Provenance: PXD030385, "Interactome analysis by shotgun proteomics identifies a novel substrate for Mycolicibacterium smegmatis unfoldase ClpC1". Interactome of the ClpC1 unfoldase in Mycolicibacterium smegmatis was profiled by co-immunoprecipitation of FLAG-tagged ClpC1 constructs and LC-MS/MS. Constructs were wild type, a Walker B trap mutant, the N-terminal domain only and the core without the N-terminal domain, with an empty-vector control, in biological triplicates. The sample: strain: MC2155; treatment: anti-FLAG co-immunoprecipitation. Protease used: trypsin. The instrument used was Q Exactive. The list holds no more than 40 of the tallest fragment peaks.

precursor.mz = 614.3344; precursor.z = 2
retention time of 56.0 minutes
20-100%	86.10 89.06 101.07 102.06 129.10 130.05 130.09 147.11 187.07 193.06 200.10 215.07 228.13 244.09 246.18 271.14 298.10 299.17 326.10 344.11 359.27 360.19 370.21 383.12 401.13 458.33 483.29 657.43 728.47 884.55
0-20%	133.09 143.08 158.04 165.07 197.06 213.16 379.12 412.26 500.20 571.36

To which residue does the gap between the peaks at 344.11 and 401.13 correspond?
The residue mass of glycine (G) is 57.02, which matches the gap of 57.02.

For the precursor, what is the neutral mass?
By the relation M = (m/z − 1.00728) × 2, M is 1226.654 Da.

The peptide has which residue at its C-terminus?
Lysine, written K.

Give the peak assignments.
147.11 y1 +K, 246.18 y2 +V, 359.27 y3 +L, 458.33 y4 +V, 657.43 y6 +AQ, 728.47 y7 +A, 884.55 y9 +GV, 158.04 b1 +[Formyl]-E, 215.07 b2 +G, 344.11 b3 +E, 401.13 b4 +G, 500.20 b5 +V, 129.10 y1-H2O, 130.09 y1-NH3, 197.06 b2-H2O, 326.10 b3-H2O, 383.12 b4-H2O, 130.05 a1, 187.07 a2, 143.08 internal AA, 200.10 internal AQ, 213.16 internal VL, 228.13 internal QV, 244.09 internal GEG, 271.14 internal AAQ, 299.17 internal AQV, 370.21 internal VAAQ, 412.26 internal AQVL, 86.10 immonium L/I, 101.07 immonium Q, 102.06 immonium E

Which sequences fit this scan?
[Formyl]-EGEGVAAQVLVK, 90%

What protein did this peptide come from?
ATP-dependent Clp protease ATP-binding subunit ClpC1 (clpC1, A0R574), residues 115 to 126.

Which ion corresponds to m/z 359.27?
m/z 359.27, ion y3, the last 3 residues (LVK), charge 1+.

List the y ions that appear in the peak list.
y1, y2, y3, y4, y6, y7 and y9.